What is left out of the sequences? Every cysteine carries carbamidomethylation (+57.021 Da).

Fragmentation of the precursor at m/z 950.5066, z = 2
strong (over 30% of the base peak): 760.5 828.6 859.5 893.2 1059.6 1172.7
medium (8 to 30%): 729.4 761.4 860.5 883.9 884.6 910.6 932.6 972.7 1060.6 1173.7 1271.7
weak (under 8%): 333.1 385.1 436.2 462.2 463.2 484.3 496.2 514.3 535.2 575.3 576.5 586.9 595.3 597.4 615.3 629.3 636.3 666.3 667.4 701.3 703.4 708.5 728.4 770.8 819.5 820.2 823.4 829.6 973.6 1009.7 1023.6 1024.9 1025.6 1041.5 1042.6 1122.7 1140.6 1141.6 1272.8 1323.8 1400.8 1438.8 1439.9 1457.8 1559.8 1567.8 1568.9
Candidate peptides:
- DEPTGEVLSLVGKLEGTR, probability 99%
Bond coverage: 14 of 17 | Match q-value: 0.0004 | Species: Homo sapiens | Observed mass: 1898.999 Da | Residues the ladder does not order: P3-T4, G16-R18
Assigned peaks:
y3 333.1
y4 462.2
y4 M+1 463.2
y5 575.3
y5 M+1 576.5
y11++ 586.9
b6 629.3
y12++ 636.3
y6 703.4
b7 728.4
y14++ 729.4
y7 760.5
y7 M+1 761.4
y16-H2O++ 819.5
b8-H2O 823.4
y16++ 828.6
y8 859.5
y8 M+1 860.5
y17-H2O++ 883.9
y17++ 893.2
y9 972.7
y9 M+1 973.6
b10-H2O 1023.6
b10 1041.5
y10 1059.6
y10 M+1 1060.6
b11-H2O 1122.7
b11 1140.6
b11 M+1 1141.6
y11 1172.7
y11 M+1 1173.7
y12 1271.7
y12 M+1 1272.8
y13 1400.8
b14 1438.8
y14-H2O 1439.9
y14 1457.8
b15 1567.8
b15 M+1 1568.9

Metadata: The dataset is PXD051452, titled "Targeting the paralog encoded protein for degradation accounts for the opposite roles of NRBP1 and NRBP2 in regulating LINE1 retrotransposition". This one is from Homo sapiens. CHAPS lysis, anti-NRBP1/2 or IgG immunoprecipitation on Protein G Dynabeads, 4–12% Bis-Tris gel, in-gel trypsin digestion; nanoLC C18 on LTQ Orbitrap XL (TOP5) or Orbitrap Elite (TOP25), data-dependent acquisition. Sample details: strain: MCF-7; material: cells; extract: immunoprecipitate, in-gel trypsin digest. For digestion, trypsin was used. Low-resolution MS/MS; allow 0.5 m/z on fragment masses.